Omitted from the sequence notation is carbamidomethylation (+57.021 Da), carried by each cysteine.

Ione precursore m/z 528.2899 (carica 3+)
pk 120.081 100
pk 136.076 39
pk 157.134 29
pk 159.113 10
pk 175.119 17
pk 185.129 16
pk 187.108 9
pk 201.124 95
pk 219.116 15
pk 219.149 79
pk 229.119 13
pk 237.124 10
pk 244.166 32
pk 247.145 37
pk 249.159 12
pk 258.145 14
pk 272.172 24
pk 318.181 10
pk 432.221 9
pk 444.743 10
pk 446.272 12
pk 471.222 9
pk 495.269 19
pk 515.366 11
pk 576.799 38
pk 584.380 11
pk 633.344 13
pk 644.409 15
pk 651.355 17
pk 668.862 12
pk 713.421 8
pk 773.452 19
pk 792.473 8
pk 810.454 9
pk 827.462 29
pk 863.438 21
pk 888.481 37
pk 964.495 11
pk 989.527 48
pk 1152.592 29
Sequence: VFALYTDEEKVLR - secure, 99%
Chemical formula: C73H115N17O22
Theoretical neutral mass: 1581.8403 Da
Share of listed intensity explained: 62%
Bonds covered: 9 of 12
Measured neutral mass: 1581.848 Da
Fragment annotation: 120.081: immonium F | 219.149: a2 | 989.527: y8 | 136.076: immonium Y | 576.799: y9^2 | 888.481: y7 | 247.145: b2 | 1152.592: y9 | 157.134: int AL-28 | 773.452: y6 | 495.269: y8^2 | 175.119: y1 | 185.129: int AL | 644.409: y5 | 258.145: int EK | 633.344: y10^2 | 668.862: y11^2 | 515.366: y4 | 444.743: y7^2 | 318.181: b3

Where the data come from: The origin of the sample is Sus scrofa domesticus. Sample details: material: decellularized heart extracellular matrix hydrogel. Digest: trypsin. MS/MS on Q Exactive HF, fragmentation by HCD.